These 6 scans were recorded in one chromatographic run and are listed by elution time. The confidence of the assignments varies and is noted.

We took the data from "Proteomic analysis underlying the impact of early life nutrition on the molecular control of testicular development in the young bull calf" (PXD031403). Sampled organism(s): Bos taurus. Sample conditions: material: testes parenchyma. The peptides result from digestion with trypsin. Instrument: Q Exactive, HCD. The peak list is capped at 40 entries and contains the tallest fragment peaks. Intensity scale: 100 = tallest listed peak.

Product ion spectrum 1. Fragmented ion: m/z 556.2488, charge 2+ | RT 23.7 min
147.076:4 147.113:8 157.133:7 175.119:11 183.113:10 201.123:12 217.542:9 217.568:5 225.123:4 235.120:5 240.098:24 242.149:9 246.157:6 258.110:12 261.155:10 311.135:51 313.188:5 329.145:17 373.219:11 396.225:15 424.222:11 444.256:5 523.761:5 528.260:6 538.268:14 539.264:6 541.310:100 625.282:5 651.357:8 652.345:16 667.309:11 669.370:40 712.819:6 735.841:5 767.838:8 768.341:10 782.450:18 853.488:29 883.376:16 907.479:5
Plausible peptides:
1. EVDTEYEAR (0.90)
Elemental formula: C46H70N12O20; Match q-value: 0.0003; Residues the ladder does not order: E1-V2, Y6-E7
Fragment annotation:
175.119  y1
201.123  a2
246.157  y2
538.268  y4
667.309  y5
768.341  y6
883.376  y7
Likely also present: EQAIQPAPTR, 2+, precursor 555.80. Ions: b2 258.110, b3 329.145, y3 373.219, y4 444.256, y5 541.310, y6 669.370, y7 782.450, y8 853.488

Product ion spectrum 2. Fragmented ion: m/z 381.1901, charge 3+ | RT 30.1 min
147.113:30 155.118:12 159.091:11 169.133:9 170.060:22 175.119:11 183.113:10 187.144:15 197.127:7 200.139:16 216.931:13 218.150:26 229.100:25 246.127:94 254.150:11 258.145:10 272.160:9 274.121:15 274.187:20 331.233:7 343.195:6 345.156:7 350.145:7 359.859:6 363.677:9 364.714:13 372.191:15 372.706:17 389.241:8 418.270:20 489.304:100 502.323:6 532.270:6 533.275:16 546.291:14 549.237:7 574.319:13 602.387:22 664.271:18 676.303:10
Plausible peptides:
1. M[Oxidation]EHPELLEK (0.90)
Elemental formula: C49H80N12O17S; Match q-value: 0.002; Residues the ladder does not order: M1-H3, P4-E5, L7-E8
Fragment annotation:
147.113  y1
258.145  y2-18
350.145  b3-64
359.859  precursor-64^3+
364.714  y6^2+
389.241  y3
502.323  y4

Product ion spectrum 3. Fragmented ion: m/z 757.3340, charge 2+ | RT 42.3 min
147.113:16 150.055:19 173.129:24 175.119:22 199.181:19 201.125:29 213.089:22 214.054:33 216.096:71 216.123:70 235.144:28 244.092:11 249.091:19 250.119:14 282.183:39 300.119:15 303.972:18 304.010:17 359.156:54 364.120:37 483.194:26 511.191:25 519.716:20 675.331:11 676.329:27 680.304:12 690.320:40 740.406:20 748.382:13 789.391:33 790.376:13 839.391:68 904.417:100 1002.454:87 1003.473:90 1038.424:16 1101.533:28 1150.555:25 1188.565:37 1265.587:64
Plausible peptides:
1. TM[Oxidation]DFVDVNESNAR (0.99)
Elemental formula: C61H96N18O25S; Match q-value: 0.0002; Residues the ladder does not order: T1-M2, N8-A12
Fragment annotation:
175.119  y1
249.091  b2
300.119  b3-64
364.120  b3
483.194  a4
511.191  b4
690.320  y6
789.391  y7
904.417  y8
1003.473  y9
1150.555  y10
1265.587  y11

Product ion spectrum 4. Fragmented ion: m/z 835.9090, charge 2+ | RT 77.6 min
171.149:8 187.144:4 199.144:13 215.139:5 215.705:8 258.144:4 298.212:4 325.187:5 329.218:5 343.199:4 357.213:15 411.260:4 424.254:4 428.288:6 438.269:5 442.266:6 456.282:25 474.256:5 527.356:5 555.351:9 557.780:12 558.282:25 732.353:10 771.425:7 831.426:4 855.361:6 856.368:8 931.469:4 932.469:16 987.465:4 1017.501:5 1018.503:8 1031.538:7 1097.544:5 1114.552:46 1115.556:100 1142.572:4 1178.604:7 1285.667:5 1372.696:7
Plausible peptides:
1. TLMM[Oxidation]FVTVSGNPTEK (0.65)
2. TLM[Oxidation]MFVTVSGNPTEK (0.25)
Too few site-determining ions to place the modification firmly.
Fragment annotation for the leading candidate:
187.144  a2
215.139  b2
258.144  y2-18
474.256  y4
732.353  y7
831.426  y8
932.469  y9
1031.538  y10
1178.604  y11
Likely also present: VVVSGLPPSGSWQDLK, 2+, precursor 834.95. Ions: b2 199.144, b3 298.212, b5 442.266, b6 555.351, y9 1017.501, y10 1114.552

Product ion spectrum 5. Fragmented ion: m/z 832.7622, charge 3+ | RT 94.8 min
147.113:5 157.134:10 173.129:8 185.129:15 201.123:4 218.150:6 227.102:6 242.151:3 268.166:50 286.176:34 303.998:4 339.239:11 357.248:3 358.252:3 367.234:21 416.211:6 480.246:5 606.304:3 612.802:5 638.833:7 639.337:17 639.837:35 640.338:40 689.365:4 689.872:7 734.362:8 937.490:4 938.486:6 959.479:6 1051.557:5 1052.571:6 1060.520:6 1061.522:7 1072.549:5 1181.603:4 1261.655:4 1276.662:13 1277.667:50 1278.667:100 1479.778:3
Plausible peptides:
1. LSPAQLGDIC[Carbamidomethyl]VGNVLQPGAGATMAR (0.90)
Elemental formula: C105H178N32O34S2; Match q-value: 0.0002; Residues the ladder does not order: L1-S2, P3-V14, G18-A19, G20-R25
Fragment annotation:
173.129  a2
201.123  b2
416.211  y9^2+
480.246  y10^2+
606.304  y6
734.362  y8
959.479  y10
1072.549  y11

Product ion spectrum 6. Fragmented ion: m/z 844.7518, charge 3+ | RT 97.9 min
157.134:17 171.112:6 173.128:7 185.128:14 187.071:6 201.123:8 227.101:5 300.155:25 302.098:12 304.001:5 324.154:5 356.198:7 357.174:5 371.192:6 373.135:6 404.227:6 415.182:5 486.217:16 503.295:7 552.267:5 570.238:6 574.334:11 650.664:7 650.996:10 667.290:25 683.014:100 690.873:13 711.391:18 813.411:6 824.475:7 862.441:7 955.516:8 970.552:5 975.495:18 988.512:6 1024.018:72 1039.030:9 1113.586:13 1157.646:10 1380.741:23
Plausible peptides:
1. ALDADPPEVEDPAVSAMLHAVAASR (0.99)
Elemental formula: C108H174N30O38S; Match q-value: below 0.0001; Residues the ladder does not order: A1-L2, P7-E8, V9-D11, P12-V14, S15-A16, A22-R25
Fragment annotation:
157.134  a2
171.112  internal-AV
185.128  b2
187.071  internal-DA
227.101  internal-PE
300.155  b3
302.098  internal-DAD
324.154  internal-PPE
356.198  y7^2+
371.192  b4
404.227  y4
415.182  internal-LDAD
486.217  b5
503.295  y5
552.267  internal-PPEVE
570.238  internal-PEVED
574.334  y6
667.290  internal-PPEVED
690.873  y14^2+
711.391  y7
824.475  y8
862.441  y17^2+
955.516  y9
975.495  y19^2+
1024.018  y20^2+
1113.586  y11
1380.741  y14